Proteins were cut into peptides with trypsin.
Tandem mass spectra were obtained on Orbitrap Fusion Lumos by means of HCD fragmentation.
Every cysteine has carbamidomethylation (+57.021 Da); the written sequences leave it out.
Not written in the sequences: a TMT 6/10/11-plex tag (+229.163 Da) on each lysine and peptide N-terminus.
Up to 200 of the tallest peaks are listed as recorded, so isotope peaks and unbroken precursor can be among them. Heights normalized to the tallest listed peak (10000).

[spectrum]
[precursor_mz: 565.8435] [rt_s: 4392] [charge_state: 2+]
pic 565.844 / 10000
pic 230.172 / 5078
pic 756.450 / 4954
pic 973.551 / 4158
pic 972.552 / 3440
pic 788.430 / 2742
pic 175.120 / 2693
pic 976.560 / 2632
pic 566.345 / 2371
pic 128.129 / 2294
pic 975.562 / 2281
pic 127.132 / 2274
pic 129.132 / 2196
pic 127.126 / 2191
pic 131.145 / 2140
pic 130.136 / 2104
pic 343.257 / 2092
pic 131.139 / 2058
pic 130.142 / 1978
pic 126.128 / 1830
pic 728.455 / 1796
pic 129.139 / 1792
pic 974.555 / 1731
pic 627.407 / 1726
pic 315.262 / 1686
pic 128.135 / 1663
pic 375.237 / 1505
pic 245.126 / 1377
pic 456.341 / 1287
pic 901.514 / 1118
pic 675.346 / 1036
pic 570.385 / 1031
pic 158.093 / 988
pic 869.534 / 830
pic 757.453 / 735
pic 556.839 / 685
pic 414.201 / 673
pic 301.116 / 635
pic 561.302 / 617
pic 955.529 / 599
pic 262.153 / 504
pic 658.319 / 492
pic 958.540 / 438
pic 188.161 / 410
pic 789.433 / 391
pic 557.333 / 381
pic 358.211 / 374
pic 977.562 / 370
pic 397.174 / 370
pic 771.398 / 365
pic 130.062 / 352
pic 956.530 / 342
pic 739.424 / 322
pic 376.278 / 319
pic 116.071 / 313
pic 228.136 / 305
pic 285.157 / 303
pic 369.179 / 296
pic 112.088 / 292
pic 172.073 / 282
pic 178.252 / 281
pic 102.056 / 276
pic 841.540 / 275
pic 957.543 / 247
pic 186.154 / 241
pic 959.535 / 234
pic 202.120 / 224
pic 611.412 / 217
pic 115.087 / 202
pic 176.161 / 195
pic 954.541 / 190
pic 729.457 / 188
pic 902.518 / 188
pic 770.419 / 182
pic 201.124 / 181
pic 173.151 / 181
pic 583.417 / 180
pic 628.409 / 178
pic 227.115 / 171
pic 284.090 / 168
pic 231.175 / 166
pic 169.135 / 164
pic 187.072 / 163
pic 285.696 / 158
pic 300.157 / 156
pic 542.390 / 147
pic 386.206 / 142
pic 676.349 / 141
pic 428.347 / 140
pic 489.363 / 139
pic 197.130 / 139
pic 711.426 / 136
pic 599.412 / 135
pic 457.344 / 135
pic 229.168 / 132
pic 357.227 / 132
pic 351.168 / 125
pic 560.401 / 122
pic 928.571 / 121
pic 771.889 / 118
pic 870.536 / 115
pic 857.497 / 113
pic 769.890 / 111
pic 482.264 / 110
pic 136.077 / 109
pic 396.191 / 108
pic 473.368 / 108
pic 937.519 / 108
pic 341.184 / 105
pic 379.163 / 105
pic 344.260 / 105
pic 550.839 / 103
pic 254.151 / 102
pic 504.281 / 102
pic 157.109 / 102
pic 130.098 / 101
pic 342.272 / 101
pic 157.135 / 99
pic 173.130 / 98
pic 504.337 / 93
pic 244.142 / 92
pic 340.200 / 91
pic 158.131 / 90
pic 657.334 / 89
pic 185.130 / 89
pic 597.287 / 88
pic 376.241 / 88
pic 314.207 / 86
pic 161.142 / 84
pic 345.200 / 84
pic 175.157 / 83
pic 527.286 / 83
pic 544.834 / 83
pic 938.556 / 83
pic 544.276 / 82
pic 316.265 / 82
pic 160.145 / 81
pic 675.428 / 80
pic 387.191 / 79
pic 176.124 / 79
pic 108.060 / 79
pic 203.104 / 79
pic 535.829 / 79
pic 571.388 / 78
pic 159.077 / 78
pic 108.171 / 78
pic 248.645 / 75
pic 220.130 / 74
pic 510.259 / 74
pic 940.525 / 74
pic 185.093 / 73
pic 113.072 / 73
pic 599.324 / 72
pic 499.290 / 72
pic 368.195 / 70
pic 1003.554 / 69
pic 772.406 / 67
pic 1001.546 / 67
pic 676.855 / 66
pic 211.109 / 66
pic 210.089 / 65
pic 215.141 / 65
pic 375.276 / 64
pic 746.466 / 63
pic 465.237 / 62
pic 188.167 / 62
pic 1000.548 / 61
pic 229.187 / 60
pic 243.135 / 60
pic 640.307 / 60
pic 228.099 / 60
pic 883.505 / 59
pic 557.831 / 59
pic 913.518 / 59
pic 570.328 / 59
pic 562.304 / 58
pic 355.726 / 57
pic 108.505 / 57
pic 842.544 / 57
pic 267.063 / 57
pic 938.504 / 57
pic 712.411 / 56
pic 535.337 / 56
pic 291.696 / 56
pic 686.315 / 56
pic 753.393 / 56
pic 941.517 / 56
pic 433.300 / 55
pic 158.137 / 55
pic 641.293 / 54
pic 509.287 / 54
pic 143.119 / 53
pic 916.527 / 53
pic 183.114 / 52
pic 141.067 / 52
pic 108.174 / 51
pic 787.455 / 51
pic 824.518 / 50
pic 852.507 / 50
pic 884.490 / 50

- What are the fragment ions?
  [(565.844, "prec²⁺"), (230.172, "tag ion"), (756.450, "b5"), (788.430, "y7"), (175.120, "y1"), (566.345, "prec²⁺ 13C"), (128.129, "tag reporter"), (127.132, "tag reporter"), (129.132, "tag reporter"), (127.126, "tag reporter"), (131.145, "tag reporter"), (130.136, "tag reporter"), (343.257, "b1"), (131.139, "tag reporter"), (130.142, "tag reporter"), (126.128, "tag reporter"), (728.455, "a5"), (129.139, "tag reporter"), (627.407, "b4"), (315.262, "a1"), (128.135, "tag reporter"), (375.237, "y3"), (245.126, "y2-NH3"), (456.341, "b2"), (675.346, "y6"), (570.385, "b3"), (158.093, "y1-NH3"), (869.534, "b6"), (757.453, "b5 13C"), (556.839, "prec-H2O²⁺"), (414.201, "int LNGE"), (301.116, "int NGE"), (561.302, "y5"), (262.153, "y2"), (658.319, "y6-NH3"), (789.433, "y7 13C"), (557.333, "prec-NH3²⁺"), (358.211, "y3-NH3"), (771.398, "y7-NH3"), (739.424, "b5-NH3"), (228.136, "int LN"), (285.157, "int LNG"), (112.088, "Imm-R-NH3"), (172.073, "int NG"), (102.056, "Imm-E"), (841.540, "a6"), (729.457, "a5 13C"), (770.419, "y7-H2O"), (201.124, "int IS"), (628.409, "b4 13C"), (231.175, "tag ion 13C"), (187.072, "int GE"), (300.157, "int GEI"), (542.390, "a3"), (386.206, "y7-NH3²⁺"), (676.349, "y6 13C"), (428.347, "a2"), (599.412, "a4"), (457.344, "b2 13C"), (357.227, "y3-H2O"), (870.536, "b6 13C"), (344.260, "b1 13C"), (504.281, "y4"), (157.109, "y1-H2O"), (173.130, "int IS-CO"), (244.142, "y2-H2O"), (657.334, "y6-H2O"), (376.241, "y3 13C"), (938.556, "b7-H2O"), (544.276, "y5-NH3"), (316.265, "a1 13C"), (387.191, "int GEIS"), (176.124, "y1 13C"), (571.388, "b3 13C"), (159.077, "int GE-CO"), (772.406, "y7-NH3 13C"), (215.141, "int EI-CO"), (243.135, "int EI"), (557.831, "prec-NH3²⁺ 13C"), (562.304, "y5 13C"), (842.544, "a6 13C"), (183.114, "int IS-H2O"), (852.507, "b6-NH3")]

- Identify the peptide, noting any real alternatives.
  ILNGEISR, probability 0.99